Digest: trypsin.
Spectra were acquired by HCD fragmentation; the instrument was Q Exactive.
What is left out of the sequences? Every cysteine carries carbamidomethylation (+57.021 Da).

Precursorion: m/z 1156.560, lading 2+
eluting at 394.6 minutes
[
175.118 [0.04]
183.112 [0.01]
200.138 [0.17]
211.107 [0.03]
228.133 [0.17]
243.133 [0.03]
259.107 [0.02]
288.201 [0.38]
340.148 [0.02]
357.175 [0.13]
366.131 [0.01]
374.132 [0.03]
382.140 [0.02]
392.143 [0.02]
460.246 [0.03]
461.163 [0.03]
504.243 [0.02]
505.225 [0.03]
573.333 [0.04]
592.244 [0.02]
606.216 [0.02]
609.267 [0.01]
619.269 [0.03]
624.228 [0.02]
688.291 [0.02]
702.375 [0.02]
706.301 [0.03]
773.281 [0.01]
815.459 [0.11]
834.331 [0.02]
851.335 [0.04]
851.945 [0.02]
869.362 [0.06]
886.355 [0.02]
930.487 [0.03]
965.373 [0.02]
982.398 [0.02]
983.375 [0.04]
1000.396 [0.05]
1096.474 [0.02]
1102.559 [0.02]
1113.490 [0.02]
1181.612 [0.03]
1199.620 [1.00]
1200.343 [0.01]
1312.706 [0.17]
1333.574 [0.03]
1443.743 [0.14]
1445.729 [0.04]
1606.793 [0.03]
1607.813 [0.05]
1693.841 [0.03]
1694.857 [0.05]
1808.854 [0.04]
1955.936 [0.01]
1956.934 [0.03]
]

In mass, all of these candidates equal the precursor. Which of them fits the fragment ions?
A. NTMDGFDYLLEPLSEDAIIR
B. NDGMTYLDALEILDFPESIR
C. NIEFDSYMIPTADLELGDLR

The answer is C, NIEFDSYMIPTADLELGDLR. How many b and y ions does each candidate match? 2 for A, 3 for B and 23 for C.

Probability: 0.99
Labelled peaks: y1+ at 175.12 | y2+ at 288.20 | y4+ at 460.25 | y5+ at 573.33 | y6+ at 702.38 | y7+ at 815.46 | y8+ at 930.49 | y10+ at 1102.56 | y11+ at 1199.62 | y12+ at 1312.71 | y13+ at 1443.74 | y14+ at 1606.79 | y15+ at 1693.84 | y16+ at 1808.85 | y17+ at 1955.94 | b2+ at 228.13 | b3+ at 357.18 | b4+ at 504.24 | b5+ at 619.27 | b6+ at 706.30 | b7+ at 869.36 | b8+ at 1000.40 | b9+ at 1113.49 | y11-H2O+ at 1181.61 | b2-NH3+ at 211.11 | b3-NH3+ at 340.15 | b6-H2O+ at 688.29 | b8-H2O+ at 982.40 | b8-NH3+ at 983.38 | a2+ at 200.14 | internal-IE at 243.13 | internal-DSY at 366.13 | internal-EFD-H2O at 374.13 | internal-SYM at 382.14 | internal-EFD at 392.14 | internal-IEFD at 505.23 | y15+ iso1 at 1694.86 | y17+ iso1 at 1956.93